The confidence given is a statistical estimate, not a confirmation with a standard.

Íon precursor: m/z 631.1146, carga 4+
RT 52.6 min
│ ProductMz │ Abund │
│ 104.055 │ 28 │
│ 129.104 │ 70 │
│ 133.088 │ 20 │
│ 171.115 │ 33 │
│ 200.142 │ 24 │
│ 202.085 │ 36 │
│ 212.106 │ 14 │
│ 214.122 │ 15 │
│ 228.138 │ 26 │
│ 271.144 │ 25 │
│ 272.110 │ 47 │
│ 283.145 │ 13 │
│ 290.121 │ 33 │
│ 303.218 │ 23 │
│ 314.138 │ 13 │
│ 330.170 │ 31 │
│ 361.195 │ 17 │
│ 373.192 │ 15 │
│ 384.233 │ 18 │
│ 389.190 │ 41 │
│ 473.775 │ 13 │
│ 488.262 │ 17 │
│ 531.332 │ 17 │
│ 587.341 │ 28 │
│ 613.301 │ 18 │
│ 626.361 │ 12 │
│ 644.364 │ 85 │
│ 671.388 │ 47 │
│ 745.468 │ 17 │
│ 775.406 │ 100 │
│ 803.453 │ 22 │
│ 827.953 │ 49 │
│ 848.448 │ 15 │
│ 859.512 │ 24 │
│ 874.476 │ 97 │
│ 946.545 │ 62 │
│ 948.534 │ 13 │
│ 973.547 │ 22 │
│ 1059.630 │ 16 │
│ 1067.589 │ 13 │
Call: IGVNLELKPTDPNALSNITLDRK [0.99]
PTMs: none
Elemental formula: C110H189N31O36
Monoisotopic mass: 2520.3912 Da
Error: +15.1 ppm
Bonds covered: 12 of 22
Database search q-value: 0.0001
Measured neutral mass: 2520.429 Da
Assignments:
303.218 → y2
531.332 → y4
745.468 → y6
859.512 → y7
946.545 → y8
473.775 → y8²⁺
1059.630 → y9
671.388 → y12²⁺
827.953 → y15²⁺
803.453 → y22³⁺
171.115 → b2
384.233 → b4
626.361 → b6
129.104 → y1-H2O
271.144 → int GVN
283.145 → int PNA
314.138 → int PTD
330.170 → int TLD

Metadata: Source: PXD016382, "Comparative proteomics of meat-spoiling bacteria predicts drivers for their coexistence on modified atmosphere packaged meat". The sample: material: bacterial cells; medium: meat simulation medium; time: exponential growth phase. Enzyme: trypsin. MS instrument: Q Exactive HF-X | fragmentation: HCD.